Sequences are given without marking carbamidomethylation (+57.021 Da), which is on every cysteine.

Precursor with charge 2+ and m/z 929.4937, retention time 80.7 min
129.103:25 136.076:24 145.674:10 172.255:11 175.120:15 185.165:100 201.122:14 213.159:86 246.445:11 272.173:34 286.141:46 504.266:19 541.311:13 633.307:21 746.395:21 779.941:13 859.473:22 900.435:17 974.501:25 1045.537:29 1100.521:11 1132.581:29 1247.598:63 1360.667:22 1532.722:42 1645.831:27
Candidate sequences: {"IVLGDLDSADIIEEEVK": 0.90}
Mods: none; Calculated monoisotopic mass: 1856.9619 Da; Precursor error: +5.9 ppm; Backbone bonds with an ion: 11 of 16; Source protein: NAD(P)-binding domain-containing protein (ASPBRDRAFT_46826, A0A1L9UAC9); Residues: 54-70; Neutral mass: 1856.973 Da; Order not fixed by the main ion series: I1-V2, G4-D5, E14-K17
Marked peaks:
m/z 129.103: y1-H2O
m/z 185.165: a2
m/z 213.159: b2
m/z 286.141: LGD internal
m/z 504.266: y4
m/z 633.307: y5
m/z 746.395: y6
m/z 859.473: y7
m/z 974.501: y8
m/z 1045.537: y9
m/z 1132.581: y10
m/z 1247.598: y11
m/z 1360.667: y12
m/z 1532.722: y14
m/z 1645.831: y15

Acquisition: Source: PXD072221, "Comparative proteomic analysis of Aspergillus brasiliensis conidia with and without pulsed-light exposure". Species of origin: Aspergillus brasiliensis CBS 101740. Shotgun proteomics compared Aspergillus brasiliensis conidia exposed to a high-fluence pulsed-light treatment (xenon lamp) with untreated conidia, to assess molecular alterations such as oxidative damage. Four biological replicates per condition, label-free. Sample details: strain: CBS 101740; material: conidia; treatment: pulsed light; dose: 1.24 J/cm2. Protein cleavage by trypsin. Recorded on Q Exactive HF.